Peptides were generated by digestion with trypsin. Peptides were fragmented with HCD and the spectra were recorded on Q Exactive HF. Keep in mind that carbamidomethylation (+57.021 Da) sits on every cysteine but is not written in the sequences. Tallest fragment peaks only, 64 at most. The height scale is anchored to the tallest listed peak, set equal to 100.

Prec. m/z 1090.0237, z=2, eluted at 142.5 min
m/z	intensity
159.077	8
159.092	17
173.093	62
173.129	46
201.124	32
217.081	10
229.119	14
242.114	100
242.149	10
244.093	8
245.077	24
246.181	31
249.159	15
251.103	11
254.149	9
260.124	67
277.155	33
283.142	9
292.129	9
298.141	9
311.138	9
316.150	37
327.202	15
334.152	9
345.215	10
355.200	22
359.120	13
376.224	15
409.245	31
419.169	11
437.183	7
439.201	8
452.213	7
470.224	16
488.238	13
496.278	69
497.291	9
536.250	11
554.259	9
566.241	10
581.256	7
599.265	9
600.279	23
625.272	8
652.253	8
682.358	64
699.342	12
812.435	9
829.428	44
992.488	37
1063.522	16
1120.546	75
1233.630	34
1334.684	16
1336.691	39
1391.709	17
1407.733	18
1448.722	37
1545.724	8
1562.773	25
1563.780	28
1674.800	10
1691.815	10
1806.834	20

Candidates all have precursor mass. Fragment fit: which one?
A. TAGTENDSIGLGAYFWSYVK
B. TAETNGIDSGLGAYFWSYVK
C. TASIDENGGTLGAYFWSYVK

C = TASIDENGGTLGAYFWSYVK. The number of matched b and y ions is 10 for A, 10 for B and 18 for C.

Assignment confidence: 0.99
Assignments: {"159.077": "internal AS", "159.092": "Imm-W", "173.093": "b2", "173.129": "internal SI-CO", "201.124": "internal SI", "217.081": "internal DE-CO", "229.119": "internal ID", "242.114": "b3-H2O", "242.149": "internal LGA", "244.093": "internal EN", "245.077": "internal DE", "246.181": "y2", "251.103": "internal SY", "260.124": "b3", "283.142": "internal YF-CO", "292.129": "internal GAY", "298.141": "internal SID-H2O", "311.138": "internal YF", "316.150": "internal SID", "355.200": "b4-H2O", "359.120": "internal DEN", "409.245": "y3", "419.169": "internal WSY-H2O", "437.183": "internal WSY", "439.201": "internal GAYF", "470.224": "b5-H2O", "488.238": "b5", "496.278": "y4", "536.250": "internal WSYV", "599.265": "b6-H2O", "682.358": "y5", "829.428": "y6", "992.488": "y7", "1063.522": "y8", "1120.546": "y9", "1233.630": "y10", "1334.684": "y11", "1391.709": "y12", "1448.722": "y13", "1545.724": "y14-NH3", "1562.773": "y14", "1563.780": "y14 isotope", "1674.800": "y15-NH3", "1691.815": "y15", "1806.834": "y16"}